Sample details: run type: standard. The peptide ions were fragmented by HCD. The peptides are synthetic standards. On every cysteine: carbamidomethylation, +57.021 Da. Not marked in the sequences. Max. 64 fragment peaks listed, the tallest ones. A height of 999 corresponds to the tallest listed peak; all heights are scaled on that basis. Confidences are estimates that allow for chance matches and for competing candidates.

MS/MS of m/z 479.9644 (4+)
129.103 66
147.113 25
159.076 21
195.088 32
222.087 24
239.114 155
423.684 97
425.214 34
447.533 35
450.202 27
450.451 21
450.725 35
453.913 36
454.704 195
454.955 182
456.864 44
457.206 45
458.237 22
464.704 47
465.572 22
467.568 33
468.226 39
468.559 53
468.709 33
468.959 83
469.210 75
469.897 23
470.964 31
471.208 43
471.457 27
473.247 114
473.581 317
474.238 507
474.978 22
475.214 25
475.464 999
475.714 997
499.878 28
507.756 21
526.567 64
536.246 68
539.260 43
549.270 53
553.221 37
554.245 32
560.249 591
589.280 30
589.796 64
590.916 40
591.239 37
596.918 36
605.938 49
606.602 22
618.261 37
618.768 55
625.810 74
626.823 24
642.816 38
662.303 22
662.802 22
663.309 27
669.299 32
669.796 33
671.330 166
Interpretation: THTGERPYECHECLK
How sure: very strong
Other contenders: none
PTMs: only the fixed ones; Calculated monoisotopic mass: 1915.8305 Da; Error: -1.1 ppm; Precursor neutral mass: 1915.828 Da; Order not shown by the fragments: G4-R6, P7-E9, C10-H11
Peak labels: y1 (147.113), y4 (549.270), y6^2 (423.684), y9^2 (618.261), y12^3 (526.567), y13^3 (560.249), y14^3 (605.938), y14^4 (454.704), b2 (239.114), b9^2 (536.246), b11^3 (456.864), b12^3 (499.878), b13^3 (553.221), b14^3 (590.916), y1-H2O (129.103), y5-NH3 (669.299), precursor-H2O^4 (475.464), int. TG (159.076), y14^4+i (454.955), precursor-H2O^4+i (475.714), y9^2+i (618.768)